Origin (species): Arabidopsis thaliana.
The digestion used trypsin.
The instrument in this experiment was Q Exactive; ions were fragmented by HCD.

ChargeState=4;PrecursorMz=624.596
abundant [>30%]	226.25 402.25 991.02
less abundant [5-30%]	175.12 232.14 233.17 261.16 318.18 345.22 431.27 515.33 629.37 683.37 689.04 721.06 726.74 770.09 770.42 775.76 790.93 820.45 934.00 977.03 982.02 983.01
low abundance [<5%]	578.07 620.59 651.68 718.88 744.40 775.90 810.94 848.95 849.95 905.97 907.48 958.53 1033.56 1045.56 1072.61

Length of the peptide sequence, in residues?
It contains 23 residues.

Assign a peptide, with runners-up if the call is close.
GLFIIDKEGVIQHSTIN(+0.98)NLGIGR (confident, 98%)

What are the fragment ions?
y1 175.12 | y2 232.14 | y3 345.22 | y4 402.25 | y5 515.33 | y6 629.37 | y7 744.40 | y9 958.53 | y10 1045.56 | y19 3+ 689.04 | y20 3+ 726.74 | y21 3+ 775.76 | b3 318.18 | b4 431.27 | b10 1072.61 | b17 2+ 934.00 | b18 2+ 991.02 | b15-H2O 2+ 810.94 | b18-H2O 2+ 982.02 | internal-LF-CO 233.17 | internal-LF 261.16

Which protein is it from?
2-Cys peroxiredoxin BAS1, chloroplastic (BAS1, Q96291), residues 196 to 218 (shared; other genes: 5).